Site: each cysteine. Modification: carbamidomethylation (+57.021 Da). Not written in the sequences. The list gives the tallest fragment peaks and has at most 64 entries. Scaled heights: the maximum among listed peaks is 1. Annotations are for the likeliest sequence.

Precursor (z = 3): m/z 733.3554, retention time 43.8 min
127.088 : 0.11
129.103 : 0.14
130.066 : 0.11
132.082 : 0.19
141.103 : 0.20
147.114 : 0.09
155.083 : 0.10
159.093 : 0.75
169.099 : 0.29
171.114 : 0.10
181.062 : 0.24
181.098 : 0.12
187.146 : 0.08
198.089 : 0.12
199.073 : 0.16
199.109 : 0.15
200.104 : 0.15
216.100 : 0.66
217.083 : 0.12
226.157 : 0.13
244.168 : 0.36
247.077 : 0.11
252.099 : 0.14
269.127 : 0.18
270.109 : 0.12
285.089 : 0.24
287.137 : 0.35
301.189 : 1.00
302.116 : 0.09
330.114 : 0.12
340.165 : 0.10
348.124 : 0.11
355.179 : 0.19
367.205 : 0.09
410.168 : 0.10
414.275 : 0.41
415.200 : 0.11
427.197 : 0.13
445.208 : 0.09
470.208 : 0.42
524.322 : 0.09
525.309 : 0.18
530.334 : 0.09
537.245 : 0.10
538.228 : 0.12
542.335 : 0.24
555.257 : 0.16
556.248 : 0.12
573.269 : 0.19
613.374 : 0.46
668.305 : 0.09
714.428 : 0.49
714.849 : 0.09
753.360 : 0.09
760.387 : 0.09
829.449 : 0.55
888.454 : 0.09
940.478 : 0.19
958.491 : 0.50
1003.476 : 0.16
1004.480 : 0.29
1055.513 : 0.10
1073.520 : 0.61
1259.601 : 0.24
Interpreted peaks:
147.114	y1 +K
244.168	y2 +P
301.189	y3 +G
414.275	y4 +I
542.335	y5 +Q
613.374	y6 +A
829.449	y8 +DT
958.491	y9 +E
1073.520	y10 +D
1259.601	y11 +W
216.100	b2 +SQ
287.137	b3 +A
415.200	b4 +Q
573.269	b6 +SA
129.103	y1-H2O
226.157	y2-H2O
525.309	y5-NH3
940.478	y9-H2O
1055.513	y10-H2O
198.089	b2-H2O
199.073	b2-NH3
269.127	b3-H2O
270.109	b3-NH3
555.257	b6-H2O
753.360	b8-H2O
127.088	internal-GP-CO
141.103	internal-AP-CO
155.083	internal-GP
169.099	internal-AP
171.114	internal-IG
181.098	internal-PT-H2O
199.109	internal-PT
200.104	internal-QA
217.083	internal-DT
302.116	internal-WD
355.179	internal-PAW
470.208	internal-PAWD
668.305	internal-PTPAWD
159.093	imm. W
ID: SQAQSAPTPAWDEDTAQIGPK (99%)
Mods: none
Formula: C94H144N26O35
Monoisotopic mass: 2197.0287 Da
Backbone bonds with an ion: 14 of 20
Protein's organism: Homo sapiens
Neutral mass: 2197.044 Da
Order not fixed by the main ion series: S1-Q2, S5-A6, P7-A10, D14-T15

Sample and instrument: The sample analysed here came from Homo sapiens. Fragmentation: HCD.